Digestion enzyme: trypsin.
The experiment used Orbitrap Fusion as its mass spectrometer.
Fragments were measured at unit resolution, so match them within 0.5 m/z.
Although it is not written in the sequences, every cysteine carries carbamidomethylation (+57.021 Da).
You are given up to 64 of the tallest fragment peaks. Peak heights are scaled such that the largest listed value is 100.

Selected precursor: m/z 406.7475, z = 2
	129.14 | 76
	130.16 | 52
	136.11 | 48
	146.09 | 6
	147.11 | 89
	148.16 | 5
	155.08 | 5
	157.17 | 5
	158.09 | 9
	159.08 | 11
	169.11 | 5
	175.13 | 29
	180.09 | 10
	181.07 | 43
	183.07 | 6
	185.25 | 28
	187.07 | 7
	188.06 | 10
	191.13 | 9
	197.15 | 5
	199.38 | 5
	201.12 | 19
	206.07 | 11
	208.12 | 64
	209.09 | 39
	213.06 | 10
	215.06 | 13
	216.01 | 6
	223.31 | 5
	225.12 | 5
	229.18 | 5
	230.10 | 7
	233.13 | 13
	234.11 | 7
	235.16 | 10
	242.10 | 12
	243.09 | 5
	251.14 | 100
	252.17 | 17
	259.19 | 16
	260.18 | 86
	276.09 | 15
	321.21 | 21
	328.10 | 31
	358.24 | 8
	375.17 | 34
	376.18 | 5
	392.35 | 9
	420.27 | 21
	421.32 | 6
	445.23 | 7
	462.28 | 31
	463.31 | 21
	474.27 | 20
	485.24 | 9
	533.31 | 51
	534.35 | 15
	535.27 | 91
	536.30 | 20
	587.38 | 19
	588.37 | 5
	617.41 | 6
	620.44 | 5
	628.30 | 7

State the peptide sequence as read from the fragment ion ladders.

Precursor m/z 406.7475, charge 2+, neutral mass 811.480 Da.

Starting from water plus a proton (19.018), the y series reads from the C-terminus:
y1 147.11: +128.09 = K/Q
y2 260.18: +113.07 = L/I
y3 375.17: +114.99 = D
y4 474.27: +99.10 = V
y5 587.38: +113.11 = L/I
MH+ - last y ion: 225.11 = a gap that may be K/Q + P (this step gives no order)

Combined: (225.11 Da)LVDL(K/Q). These steps give only the mass of each gap. Leu and Ile weigh the same, so both are written L.

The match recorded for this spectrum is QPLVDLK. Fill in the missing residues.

225.11 Da is QP, whose residues add up to 225.111.
The whole peptide comes to 811.480 Da, against 811.480 measured.

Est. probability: 99%
Assignments: 129.14: y1-H2O | 147.11: y1 | 208.12: b2-H2O | 242.10: y2-H2O | 260.18: y2 | 321.21: b3-H2O | 358.24: y3-NH3 | 375.17: y3 | 376.18: y3 isotope | 420.27: b4-H2O | 474.27: y4 | 535.27: b5-H2O | 587.38: y5 | 588.37: y5 isotope